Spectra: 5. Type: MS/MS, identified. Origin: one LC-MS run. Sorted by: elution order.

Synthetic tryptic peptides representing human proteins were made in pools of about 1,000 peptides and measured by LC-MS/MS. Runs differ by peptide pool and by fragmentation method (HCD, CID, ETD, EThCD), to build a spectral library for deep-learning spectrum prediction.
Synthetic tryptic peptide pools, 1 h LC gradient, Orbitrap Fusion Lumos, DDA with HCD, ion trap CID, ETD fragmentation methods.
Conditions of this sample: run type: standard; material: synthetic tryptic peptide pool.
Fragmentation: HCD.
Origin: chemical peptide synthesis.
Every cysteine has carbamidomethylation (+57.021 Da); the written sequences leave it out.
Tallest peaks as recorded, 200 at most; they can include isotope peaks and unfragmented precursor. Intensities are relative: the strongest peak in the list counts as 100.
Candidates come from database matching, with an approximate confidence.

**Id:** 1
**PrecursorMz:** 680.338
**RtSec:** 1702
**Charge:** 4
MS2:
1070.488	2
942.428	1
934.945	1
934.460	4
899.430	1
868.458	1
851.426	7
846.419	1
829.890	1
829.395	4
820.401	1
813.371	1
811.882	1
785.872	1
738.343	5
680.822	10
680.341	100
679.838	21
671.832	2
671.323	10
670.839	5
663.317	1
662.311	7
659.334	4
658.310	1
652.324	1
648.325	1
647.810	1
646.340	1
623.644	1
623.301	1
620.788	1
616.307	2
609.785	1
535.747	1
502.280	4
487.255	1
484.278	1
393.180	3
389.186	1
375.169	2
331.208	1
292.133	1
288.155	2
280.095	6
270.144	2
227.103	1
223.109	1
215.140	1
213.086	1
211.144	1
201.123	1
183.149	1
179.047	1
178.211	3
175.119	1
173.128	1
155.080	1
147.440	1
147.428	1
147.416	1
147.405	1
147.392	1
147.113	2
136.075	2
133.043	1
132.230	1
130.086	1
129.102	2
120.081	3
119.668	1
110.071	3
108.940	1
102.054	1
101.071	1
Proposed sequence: ISHTSPDIPLSTQTGIQENCAHGVR
Estimated confidence: 0.99
Monoisotopic mass: 2717.3191 Da
Matched intensity: 62%
Cleavages seen: 13 of 24
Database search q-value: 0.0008
Explained peaks: y1 175.12, y3 331.21, y7 813.37, y8 942.43, y9 1070.49, y9++ 535.75, y11++ 620.79, y12++ 671.32, y14++ 785.87, y15++ 829.40, y17++ 934.46, b2 201.12, b6 623.30, b7 738.34, b8 851.43, y12-H2O++ 662.31, y15-H2O++ 820.40, b12-H2O++ 616.31, a2 173.13, p++++ 680.34, int. IP-CO 183.15, int. IP 211.14, int. PD 213.09, immonium Q 101.07, immonium E 102.05, immonium H 110.07, immonium C(cam) 133.04, y12++ M+1 671.83, y15++ M+1 829.89

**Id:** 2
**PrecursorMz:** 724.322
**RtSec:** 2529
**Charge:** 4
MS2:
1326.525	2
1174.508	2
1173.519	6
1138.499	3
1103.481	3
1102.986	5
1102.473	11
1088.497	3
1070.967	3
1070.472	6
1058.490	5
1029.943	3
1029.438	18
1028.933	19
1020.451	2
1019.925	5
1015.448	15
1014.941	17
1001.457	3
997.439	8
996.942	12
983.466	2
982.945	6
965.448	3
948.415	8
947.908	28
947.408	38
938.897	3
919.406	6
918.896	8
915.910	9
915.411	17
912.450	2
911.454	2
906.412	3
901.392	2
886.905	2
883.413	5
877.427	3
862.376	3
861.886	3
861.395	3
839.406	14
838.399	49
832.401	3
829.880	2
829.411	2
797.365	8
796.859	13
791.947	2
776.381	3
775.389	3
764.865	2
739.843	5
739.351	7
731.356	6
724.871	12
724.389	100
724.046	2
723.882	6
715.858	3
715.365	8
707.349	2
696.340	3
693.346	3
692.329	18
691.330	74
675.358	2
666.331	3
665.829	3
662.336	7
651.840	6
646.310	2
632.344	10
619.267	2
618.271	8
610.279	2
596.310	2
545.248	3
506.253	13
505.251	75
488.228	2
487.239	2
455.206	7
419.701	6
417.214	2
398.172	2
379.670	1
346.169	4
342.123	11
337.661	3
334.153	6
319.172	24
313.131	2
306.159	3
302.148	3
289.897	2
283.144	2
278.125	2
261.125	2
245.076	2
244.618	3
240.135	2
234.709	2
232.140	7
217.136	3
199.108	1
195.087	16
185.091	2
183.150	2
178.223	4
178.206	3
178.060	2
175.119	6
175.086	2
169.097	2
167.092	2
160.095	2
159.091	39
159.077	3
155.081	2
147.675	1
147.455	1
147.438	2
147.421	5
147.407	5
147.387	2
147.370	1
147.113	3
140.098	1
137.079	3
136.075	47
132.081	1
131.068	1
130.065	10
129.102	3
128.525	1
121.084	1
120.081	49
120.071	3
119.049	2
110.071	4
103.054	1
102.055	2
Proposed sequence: GHM[Oxidation]LYLTGDRGIM[Oxidation]DEDGYFWWSGR
Estimated confidence: 0.99
Monoisotopic mass: 2893.2588 Da
Matched intensity: 64%
Cleavages seen: 18 of 23
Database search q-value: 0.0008
Explained peaks: y1 175.12, y2 232.14, y3 319.17, y4 505.25, y5 691.33, y5++ 346.17, y6 838.40, y6++ 419.70, y7 1001.46, y8 1058.49, y9 1173.52, b2 195.09, b3 342.12, b4 455.21, b5 618.27, b6 731.36, b7 832.40, b12++ 665.83, b13++ 739.35, b14++ 796.86, b16++ 918.90, b17++ 947.41, b18++ 1028.93, b19++ 1102.47, y3-NH3 302.15, y4-H2O 487.24, y4-NH3 488.23, y4-NH3++ 244.62, b3-CH4SO 278.13, b17-NH3++ 938.90, b18-H2O++ 1019.93, a2 167.09, int. TG 159.08, int. DE 245.08, int. M[Oxidation]L 261.13, int. FW-CO 306.16, int. FW 334.15, immonium E 102.06, immonium H 110.07, immonium F 120.08, immonium Y 136.08, immonium W 159.09, immonium F M+1 121.08, immonium Y M+1 137.08, immonium W M+1 160.10, y4 M+1 506.25, b5 M+1 619.27, b12++ M+1 666.33, y5 M+1 692.33, b13++ M+1 739.84, b14++ M+1 797.37, y6 M+1 839.41, b16++ M+1 919.41, b17++ M+1 947.91, b17++ M+2 948.42, b18++ M+1 1029.44, b18++ M+2 1029.94, b19++ M+1 1102.99, b19++ M+2 1103.48, y9 M+1 1174.51

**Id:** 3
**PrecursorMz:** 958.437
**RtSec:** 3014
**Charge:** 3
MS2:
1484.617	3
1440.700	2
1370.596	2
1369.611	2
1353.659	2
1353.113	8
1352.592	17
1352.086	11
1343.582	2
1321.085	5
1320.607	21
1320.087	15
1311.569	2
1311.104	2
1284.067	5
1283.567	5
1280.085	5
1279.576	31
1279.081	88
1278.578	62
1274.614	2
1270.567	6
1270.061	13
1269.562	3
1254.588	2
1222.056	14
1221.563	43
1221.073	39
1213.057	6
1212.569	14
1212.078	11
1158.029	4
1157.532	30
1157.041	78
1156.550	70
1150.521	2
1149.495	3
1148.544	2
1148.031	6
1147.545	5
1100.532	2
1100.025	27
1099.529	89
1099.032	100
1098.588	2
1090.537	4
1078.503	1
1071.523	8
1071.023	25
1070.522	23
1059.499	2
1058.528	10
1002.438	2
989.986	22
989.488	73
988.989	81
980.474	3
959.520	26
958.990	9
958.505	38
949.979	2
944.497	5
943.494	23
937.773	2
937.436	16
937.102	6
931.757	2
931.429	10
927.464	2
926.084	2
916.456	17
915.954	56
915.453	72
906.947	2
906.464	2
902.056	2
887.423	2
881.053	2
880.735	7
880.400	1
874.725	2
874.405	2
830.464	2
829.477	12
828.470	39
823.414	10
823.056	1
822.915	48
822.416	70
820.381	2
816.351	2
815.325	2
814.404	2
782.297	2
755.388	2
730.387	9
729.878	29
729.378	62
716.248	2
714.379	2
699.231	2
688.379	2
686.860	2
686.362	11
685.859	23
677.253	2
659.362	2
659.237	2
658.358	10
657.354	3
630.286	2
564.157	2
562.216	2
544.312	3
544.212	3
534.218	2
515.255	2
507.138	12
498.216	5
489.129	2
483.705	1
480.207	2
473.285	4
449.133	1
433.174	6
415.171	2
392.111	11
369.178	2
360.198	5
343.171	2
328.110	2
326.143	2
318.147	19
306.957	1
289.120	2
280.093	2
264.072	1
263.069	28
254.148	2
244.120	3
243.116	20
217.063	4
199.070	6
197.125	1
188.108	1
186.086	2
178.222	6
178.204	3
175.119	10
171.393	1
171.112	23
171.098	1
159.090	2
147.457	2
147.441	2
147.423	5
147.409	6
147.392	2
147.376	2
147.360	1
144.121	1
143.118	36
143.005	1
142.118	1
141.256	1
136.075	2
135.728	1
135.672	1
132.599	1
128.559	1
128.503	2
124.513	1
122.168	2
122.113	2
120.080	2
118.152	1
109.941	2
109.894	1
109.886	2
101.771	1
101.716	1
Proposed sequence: GIM[Oxidation]DEDGYFWWSGRVDDVANALGQR
Estimated confidence: 0.99
Monoisotopic mass: 2872.2875 Da
Matched intensity: 80%
Cleavages seen: 19 of 24
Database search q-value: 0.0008
Explained peaks: y1 175.12, y3 360.20, y4 473.29, y5 544.31, y6 658.36, y8 828.47, y9 943.49, y10 1058.53, y12++ 657.35, y13++ 685.86, y15++ 822.42, y16++ 915.45, y17++ 988.99, y18++ 1070.52, y19++ 1099.03, y20++ 1156.55, y21++ 1221.07, y22++ 1278.58, y23++ 1352.09, b2 171.11, b3 318.15, b4 433.17, b5 562.22, b6 677.25, y3-NH3 343.17, y14-NH3 1440.70, y16-NH3++ 906.95, y17-NH3++ 980.47, y20-H2O++ 1147.55, y20-NH3++ 1148.03, y22-H2O++ 1269.56, y22-NH3++ 1270.06, y23-CH4SO++ 1320.09, y23-NH3++ 1343.58, b3-CH4SO 254.15, b4-CH4SO 369.18, b5-CH4SO 498.22, b5-H2O 544.21, b6-H2O 659.24, b7-H2O 716.25, a2 143.12, a5 534.22, p-CH4SO+++ 937.10, int. AN 186.09, int. M[Oxidation]D 263.07, int. M[Oxidation]DE 392.11, int. M[Oxidation]DED 507.14, immonium F 120.08, immonium Y 136.08, immonium W 159.09, a2 M+1 144.12, int. M[Oxidation]D M+1 264.07, y6 M+1 659.36, y13++ M+1 686.36, y13++ M+2 686.86, y15++ M+1 822.92, y15++ M+2 823.41, y8 M+1 829.48, y16++ M+1 915.95, y16++ M+2 916.46, p-CH4SO+++ M+1 937.44, p-CH4SO+++ M+2 937.77, y9 M+1 944.50, y17++ M+1 989.49, y17++ M+2 989.99, y18++ M+1 1071.02, y18++ M+2 1071.52, y19++ M+1 1099.53, y19++ M+2 1100.03, y19++ M+3 1100.53, y20-NH3++ M+1 1148.54, y20++ M+1 1157.04, y20++ M+2 1157.53, y20++ M+3 1158.03, y21++ M+1 1221.56, y21++ M+2 1222.06, y22-NH3++ M+1 1270.57, y22++ M+1 1279.08, y22++ M+2 1279.58, y22++ M+3 1280.09, y23-CH4SO++ M+1 1320.61, y23++ M+1 1352.59, y23++ M+2 1353.11

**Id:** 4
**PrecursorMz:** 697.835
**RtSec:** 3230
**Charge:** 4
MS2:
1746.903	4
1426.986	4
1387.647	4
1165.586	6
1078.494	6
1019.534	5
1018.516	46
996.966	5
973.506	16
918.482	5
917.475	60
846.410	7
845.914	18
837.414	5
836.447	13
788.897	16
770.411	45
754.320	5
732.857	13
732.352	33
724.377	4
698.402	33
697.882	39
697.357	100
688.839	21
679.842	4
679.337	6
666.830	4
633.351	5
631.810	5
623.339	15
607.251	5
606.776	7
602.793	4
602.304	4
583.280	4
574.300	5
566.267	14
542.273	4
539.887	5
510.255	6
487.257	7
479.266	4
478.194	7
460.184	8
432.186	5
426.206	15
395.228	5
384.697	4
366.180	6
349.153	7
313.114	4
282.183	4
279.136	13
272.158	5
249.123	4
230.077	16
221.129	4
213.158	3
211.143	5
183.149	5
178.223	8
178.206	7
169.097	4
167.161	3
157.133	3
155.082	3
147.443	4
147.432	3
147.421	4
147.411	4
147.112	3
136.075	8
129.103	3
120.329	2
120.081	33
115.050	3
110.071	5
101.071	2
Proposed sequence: APAQHQYSSQNLMEMVHCFVALAR
Estimated confidence: 0.90
Monoisotopic mass: 2787.3043 Da
Matched intensity: 24%
Cleavages seen: 10 of 23
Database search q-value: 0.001
Explained peaks: y7 836.45, y8 973.51, y8++ 487.26, y10++ 602.30, y11++ 666.83, y12++ 732.35, y13++ 788.90, y14++ 845.91, y17++ 996.97, y18++ 1078.49, b2 169.10, b11++ 606.78, y14-NH3++ 837.41, immonium Q 101.07, immonium H 110.07, immonium F 120.08, immonium Y 136.08, y12++ M+1 732.86, y14++ M+1 846.41

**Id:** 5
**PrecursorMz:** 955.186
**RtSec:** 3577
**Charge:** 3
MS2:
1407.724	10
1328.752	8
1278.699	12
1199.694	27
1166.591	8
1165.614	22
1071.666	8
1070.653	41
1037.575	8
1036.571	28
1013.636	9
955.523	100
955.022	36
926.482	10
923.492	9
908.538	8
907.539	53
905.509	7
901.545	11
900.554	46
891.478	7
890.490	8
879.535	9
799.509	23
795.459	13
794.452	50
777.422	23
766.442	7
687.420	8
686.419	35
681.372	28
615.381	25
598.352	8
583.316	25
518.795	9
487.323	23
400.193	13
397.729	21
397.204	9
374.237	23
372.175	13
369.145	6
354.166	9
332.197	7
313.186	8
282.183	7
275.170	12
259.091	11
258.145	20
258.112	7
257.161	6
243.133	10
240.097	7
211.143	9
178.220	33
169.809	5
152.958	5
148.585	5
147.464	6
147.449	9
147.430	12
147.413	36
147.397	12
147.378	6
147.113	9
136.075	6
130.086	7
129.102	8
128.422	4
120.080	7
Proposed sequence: QRDPLALIEELEQEEGLTLAQLVQK
Estimated confidence: 0.99
Monoisotopic mass: 2862.5339 Da
Matched intensity: 70%
Cleavages seen: 20 of 24
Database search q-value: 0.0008
Explained peaks: y1 147.11, y2 275.17, y3 374.24, y4 487.32, y5 615.38, y6 686.42, y7 799.51, y8 900.55, y9 1013.64, y10 1070.65, y11 1199.69, y12 1328.75, b3 400.19, b6 681.37, b7 794.45, b7++ 397.73, b8 907.54, b9 1036.57, b9++ 518.80, b10 1165.61, b10++ 583.32, b11 1278.70, b12 1407.72, y1-H2O 129.10, y1-NH3 130.09, y2-H2O 257.16, y2-NH3 258.15, y5-NH3 598.35, b7-NH3 777.42, b8-NH3 890.49, a8 879.54, int. PL 211.14, int. EQ-H2O 240.10, int. IE 243.13, int. EQ 258.11, int. EE 259.09, int. PLA 282.18, int. LAQ 313.19, int. IEE-H2O 354.17, int. IEE 372.18, int. DPLA 397.20, y6 M+1 687.42, b7 M+1 795.46, b8-NH3 M+1 891.48, y8 M+1 901.55, b8 M+1 908.54, b9 M+1 1037.58, y10 M+1 1071.67